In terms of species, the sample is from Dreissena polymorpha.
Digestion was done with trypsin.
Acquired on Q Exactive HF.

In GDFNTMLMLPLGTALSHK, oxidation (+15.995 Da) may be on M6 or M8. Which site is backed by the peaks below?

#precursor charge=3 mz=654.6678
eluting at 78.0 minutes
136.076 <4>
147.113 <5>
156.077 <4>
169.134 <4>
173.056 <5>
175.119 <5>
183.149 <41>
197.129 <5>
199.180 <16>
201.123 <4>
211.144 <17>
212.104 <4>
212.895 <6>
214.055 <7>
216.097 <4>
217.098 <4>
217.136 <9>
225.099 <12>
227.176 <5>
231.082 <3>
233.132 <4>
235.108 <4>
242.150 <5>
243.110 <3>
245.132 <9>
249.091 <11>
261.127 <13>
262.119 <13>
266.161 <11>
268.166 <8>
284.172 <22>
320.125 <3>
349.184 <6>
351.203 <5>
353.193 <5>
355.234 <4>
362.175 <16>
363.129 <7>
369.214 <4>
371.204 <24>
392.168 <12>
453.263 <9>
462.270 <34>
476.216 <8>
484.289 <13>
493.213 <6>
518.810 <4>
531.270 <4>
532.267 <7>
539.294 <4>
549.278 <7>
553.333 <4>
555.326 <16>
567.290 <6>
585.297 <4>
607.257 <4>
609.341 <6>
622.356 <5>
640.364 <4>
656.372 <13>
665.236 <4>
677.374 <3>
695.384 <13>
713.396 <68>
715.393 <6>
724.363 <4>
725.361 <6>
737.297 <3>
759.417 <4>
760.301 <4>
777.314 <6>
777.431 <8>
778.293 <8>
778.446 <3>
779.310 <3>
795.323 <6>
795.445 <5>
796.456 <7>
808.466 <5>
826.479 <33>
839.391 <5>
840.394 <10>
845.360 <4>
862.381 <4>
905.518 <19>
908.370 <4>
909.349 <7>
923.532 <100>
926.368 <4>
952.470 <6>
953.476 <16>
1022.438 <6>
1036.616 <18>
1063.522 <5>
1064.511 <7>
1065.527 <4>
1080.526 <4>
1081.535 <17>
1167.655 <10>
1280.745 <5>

site: M6 | peptide: GDFNTM[+15.9949]LMLPLGTALSHK. The signal assigned to y11 at 1167.655 and y12 at 1280.745 is compatible with M6 and not with M8.

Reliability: high
Fragment matches:
147.113: y1
173.056: b2
183.149: int(LP-28)
201.123: int(LS)
211.144: int(LP)
216.097: int(NT)
217.136: int(LM-28)
225.099: int(SH)
231.082: int(TM[+15.9949]-18)
233.132: int(M[+15.9949]L-28)
245.132: int(LM)
249.091: int(TM[+15.9949])
261.127: int(M[+15.9949]L)
262.119: int(FN)
266.161: y2-18
268.166: int(PLG)
284.172: y2
320.125: b3
353.193: y3-18
362.175: int(TM[+15.9949]L)
369.214: int(PLGT)
371.204: y3
392.168: int(M[+15.9949]LM)
453.263: y9-18^2
462.270: y9^2
476.216: int(NTM[+15.9949]L)
484.289: y4
493.213: int(TM[+15.9949]LM)
518.810: y10^2
553.333: int(PLGTAL)
555.326: y5
656.372: y6
695.384: y7-18
713.396: y7
808.466: y8-18
826.479: y8
862.381: b8-64
905.518: y9-18
908.370: b8-18
909.349: b8-17
923.532: y9
926.368: b8
1022.438: b9-17
1036.616: y10
1167.655: y11
1280.745: y12